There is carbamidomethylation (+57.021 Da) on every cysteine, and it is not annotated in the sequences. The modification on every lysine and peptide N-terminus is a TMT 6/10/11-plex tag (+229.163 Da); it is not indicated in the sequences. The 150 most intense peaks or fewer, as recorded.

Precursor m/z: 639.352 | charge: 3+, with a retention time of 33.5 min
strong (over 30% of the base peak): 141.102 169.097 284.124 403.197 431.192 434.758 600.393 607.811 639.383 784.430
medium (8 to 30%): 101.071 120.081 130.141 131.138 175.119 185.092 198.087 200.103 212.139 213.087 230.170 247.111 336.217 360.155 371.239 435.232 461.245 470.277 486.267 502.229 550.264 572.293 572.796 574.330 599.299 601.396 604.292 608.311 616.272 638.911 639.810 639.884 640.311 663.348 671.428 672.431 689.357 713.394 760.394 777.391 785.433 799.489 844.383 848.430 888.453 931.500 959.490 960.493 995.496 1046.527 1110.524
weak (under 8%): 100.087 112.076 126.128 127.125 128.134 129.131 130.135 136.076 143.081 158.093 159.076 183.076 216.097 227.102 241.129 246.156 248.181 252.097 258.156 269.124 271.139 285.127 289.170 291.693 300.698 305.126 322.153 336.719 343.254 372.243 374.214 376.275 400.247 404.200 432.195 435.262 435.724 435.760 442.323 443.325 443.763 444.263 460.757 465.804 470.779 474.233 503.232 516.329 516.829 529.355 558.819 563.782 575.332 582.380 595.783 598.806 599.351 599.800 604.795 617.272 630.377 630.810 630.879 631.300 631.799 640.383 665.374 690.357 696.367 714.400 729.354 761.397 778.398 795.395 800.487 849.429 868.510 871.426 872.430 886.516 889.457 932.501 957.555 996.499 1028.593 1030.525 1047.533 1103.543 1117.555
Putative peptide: IVSAAQSAAQADLSQAR
How sure: 99%
PTMs: only the fixed ones | Formula: C77[13C]4H139N24[15N]O28 | Calculated mass: 1915.0326 Da | Explained intensity: 23% | Protein: ATP synthase subunit b (atpF, A0A6P1ZK33) | Position in protein: 91-107 | Taxon: Oceanidesulfovibrio marinus | Measured neutral mass: 1915.034 Da
Labelled peaks: 600.393 [b4+] | 760.394 [y7+] | 671.428 [b5+] | 175.119 [y1+] | 574.330 [y5+] | 689.357 [y6+] | 888.453 [y8+] | 959.490 [y9+] | 461.245 [y4+] | 131.138 [reporter ion] | 101.071 [immonium Q] | 672.431 [b5+ 13C] | 230.170 [tag ion] | 130.141 [reporter ion] | 601.396 [b4+ 13C] | 960.493 [y9+ 13C] | 799.489 [b6+] | 761.397 [y7+ 13C] | 343.254 [b1+] | 442.323 [b2+] | 889.457 [y8+ 13C] | 130.135 [reporter ion] | 529.355 [b3+] | 729.354 [y15-NH3++] | 690.357 [y6+ 13C] | 126.128 [reporter ion] | 246.156 [y2+] | 582.380 [b4-H2O+] | 575.332 [y5+ 13C] | 1117.555 [y11+] | 868.510 [b7-H2O+] | 871.426 [y8-NH3+] | 129.131 [reporter ion] | 158.093 [y1-NH3+] | 128.134 [reporter ion] | 127.125 [reporter ion] | 886.516 [b7+] | 435.724 [y8-H2O++] | 374.214 [y3+] | 1030.525 [y10+] | 957.555 [b8+] | 271.139 [int AAQ] | 800.487 [b6+ 13C] | 872.430 [y8-NH3+ 13C] | 1028.593 [b9+] | 443.325 [b2+ 13C]

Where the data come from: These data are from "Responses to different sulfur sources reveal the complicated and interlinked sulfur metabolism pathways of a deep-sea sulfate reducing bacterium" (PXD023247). The sample comes from Oceanidesulfovibrio marinus. The digesting enzyme was trypsin. MS/MS on Q Exactive Plus, fragmentation by HCD.